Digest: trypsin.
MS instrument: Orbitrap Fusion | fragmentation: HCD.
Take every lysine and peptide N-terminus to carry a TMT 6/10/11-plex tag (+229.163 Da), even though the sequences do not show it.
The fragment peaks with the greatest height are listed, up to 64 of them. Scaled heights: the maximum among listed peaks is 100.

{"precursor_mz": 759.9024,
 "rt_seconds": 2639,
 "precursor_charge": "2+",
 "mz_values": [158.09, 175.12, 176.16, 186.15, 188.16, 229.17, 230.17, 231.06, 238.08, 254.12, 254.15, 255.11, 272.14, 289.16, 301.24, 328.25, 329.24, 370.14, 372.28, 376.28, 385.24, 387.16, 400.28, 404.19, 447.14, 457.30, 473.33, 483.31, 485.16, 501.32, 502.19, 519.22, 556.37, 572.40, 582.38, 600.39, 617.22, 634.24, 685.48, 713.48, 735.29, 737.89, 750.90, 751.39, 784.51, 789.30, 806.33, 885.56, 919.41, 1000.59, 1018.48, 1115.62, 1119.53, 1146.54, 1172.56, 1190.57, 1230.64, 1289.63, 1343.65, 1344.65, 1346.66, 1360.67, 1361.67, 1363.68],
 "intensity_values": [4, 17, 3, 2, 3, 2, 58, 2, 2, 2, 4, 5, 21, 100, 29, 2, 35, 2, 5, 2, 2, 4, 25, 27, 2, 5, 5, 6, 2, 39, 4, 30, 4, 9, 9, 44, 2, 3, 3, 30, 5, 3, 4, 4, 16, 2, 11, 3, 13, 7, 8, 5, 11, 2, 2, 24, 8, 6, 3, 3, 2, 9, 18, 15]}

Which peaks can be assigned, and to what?
175.12 y1, 289.16 y2, 404.19 y3, 519.22 y4, 634.24 y5, 735.29 y6, 806.33 y7, 919.41 y8, 1018.48 y9, 1119.53 y10, 1190.57 y11, 329.24 b1, 400.28 b2, 501.32 b3, 600.39 b4, 713.48 b5, 784.51 b6, 885.56 b7, 1000.59 b8, 1115.62 b9, 1230.64 b10, 158.09 y1-17, 272.14 y2-17, 387.16 y3-17, 502.19 y4-17, 617.22 y5-17, 789.30 y7-17, 1172.56 y11-18, 483.31 b3-18, 582.38 b4-18, 301.24 a1, 372.28 a2, 473.33 a3, 572.40 a4, 685.48 a5, 750.90 prec-18(2+), 751.39 prec-17(2+), 231.06 DD internal, 385.24 ATVI internal, 447.14 TDDD internal, 230.17 intact tag

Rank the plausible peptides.
VATVIATDDDNR
Posterior probability: 99%
Runners-up: nothing close

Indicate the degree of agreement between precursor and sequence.
The calculated m/z equals 759.9017; accordingly, the error equals +0.9 ppm.

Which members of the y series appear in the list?
y1, y2, y3, y4, y5, y6, y7, y8, y9, y10 and y11.

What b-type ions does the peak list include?
b1, b2, b3, b4, b5, b6, b7, b8, b9 and b10.

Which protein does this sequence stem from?
Sodium/potassium-transporting ATPase subunit alpha (Atpalpha, P13607), residues 17 to 28; it is shared, with other genes numbering 1.